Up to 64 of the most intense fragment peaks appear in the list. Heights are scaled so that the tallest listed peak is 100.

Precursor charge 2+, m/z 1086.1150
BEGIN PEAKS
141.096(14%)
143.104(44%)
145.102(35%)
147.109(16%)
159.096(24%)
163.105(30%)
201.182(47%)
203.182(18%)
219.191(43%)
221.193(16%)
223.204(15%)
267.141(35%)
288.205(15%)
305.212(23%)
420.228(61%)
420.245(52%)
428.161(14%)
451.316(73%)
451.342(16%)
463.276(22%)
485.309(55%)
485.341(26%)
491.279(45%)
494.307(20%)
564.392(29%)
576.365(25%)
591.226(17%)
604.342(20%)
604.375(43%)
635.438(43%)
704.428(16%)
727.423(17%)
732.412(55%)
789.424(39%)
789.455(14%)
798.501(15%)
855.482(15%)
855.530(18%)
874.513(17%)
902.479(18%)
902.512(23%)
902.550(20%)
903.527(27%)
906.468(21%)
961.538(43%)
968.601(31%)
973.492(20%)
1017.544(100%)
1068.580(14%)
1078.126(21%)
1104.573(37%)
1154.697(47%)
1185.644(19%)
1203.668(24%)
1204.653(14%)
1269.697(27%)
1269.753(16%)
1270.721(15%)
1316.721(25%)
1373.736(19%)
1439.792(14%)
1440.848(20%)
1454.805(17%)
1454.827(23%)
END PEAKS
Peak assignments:
451.316 y1 +K[iTRAQ8plex]
564.392 y2 +I
635.438 y3 +A
798.501 y4 +Y
855.530 y5 +G
968.601 y6 +I
1154.697 y8 +SV
1269.753 y9 +N[Deamidated]
420.245 b1 +[iTRAQ8plex]-D
491.279 b2 +A
732.412 b4 +LQ
789.455 b5 +G
902.512 b6 +L
1017.544 b7 +N[Deamidated]
1104.573 b8 +S
1203.668 b9 +V
1316.721 b10 +I
1373.736 b11 +G
1185.644 b9-18
463.276 a2
576.365 a3
305.212 intact tag
Shortlist:
#1 [iTRAQ8plex]-DALQGLN[Deamidated]SVIGYAIK[iTRAQ8plex] - confident
Modifications: an iTRAQ 8-plex tag on the N-terminus, deamidation on N7 and an iTRAQ 8-plex tag on K15 | Matched intensity: 42% | Cleavages seen: 13 of 14 | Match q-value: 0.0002 | Order taken from the database: L3-Q4

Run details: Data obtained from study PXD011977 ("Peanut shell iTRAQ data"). Species sampled: Arachis hypogaea. Experimental condition: run type: fraction series; material: shell; extract: high-pH reversed-phase peptide fraction; itraq channels: mixed treatment conditions. Protein digestion was performed with trypsin. What were the spectra measured on? TripleTOF 5600.